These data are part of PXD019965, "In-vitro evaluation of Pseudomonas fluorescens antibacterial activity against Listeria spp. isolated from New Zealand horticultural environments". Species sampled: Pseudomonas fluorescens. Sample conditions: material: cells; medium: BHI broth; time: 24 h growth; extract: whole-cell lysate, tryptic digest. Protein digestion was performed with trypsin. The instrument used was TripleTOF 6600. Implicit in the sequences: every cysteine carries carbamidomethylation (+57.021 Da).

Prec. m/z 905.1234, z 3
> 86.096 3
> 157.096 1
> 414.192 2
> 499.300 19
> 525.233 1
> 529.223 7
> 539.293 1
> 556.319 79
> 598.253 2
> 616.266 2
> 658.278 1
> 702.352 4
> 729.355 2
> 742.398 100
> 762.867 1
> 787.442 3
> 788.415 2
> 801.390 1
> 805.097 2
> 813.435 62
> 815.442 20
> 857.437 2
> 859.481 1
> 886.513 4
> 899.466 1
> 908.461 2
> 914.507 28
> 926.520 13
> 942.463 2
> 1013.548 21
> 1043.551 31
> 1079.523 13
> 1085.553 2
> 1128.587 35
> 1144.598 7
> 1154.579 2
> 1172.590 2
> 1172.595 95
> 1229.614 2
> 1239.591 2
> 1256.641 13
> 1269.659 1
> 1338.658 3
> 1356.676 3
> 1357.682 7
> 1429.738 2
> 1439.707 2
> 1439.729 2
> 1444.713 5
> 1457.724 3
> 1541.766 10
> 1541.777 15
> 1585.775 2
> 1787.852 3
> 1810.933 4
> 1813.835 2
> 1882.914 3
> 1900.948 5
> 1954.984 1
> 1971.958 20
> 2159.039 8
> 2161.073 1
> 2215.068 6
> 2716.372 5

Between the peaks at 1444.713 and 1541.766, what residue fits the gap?
The step is 97.053; proline (P) has residue mass 97.053 and matches it.

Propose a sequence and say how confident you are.
SPVDRFIVEEPSTQDSIAWGPINR
Posterior probability: 99%
Lower-ranked matches: none

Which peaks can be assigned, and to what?
mz,ion
499.300,y4
556.319,y5
742.398,y6
813.435,y7
926.520,y8
1013.548,y9
1128.587,y10
1256.641,y11
1357.682,y12
1444.713,y13
1541.766,y14
702.352,b6
815.442,b7
914.507,b8
1043.551,b9
1172.595,b10
1269.659,b11
1356.676,b12
1457.724,b13
729.355,b13++
1585.775,b14
1787.852,b16
1900.948,b17
1971.958,b18
1079.523,b19++
2215.068,b20
539.293,y5-NH3
1239.591,y11-NH3
762.867,y14-NH3++
1154.579,b10-H2O
1338.658,b12-H2O
1439.707,b13-H2O
1882.914,b17-H2O
942.463,b17-NH3++
157.096,a2
787.442,a7
886.513,a8
1144.598,a10
1429.738,a13
529.223,internal-PSTQD
86.096,immonium L/I

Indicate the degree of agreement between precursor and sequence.
Calculated m/z: 905.1242; error: -0.9 ppm.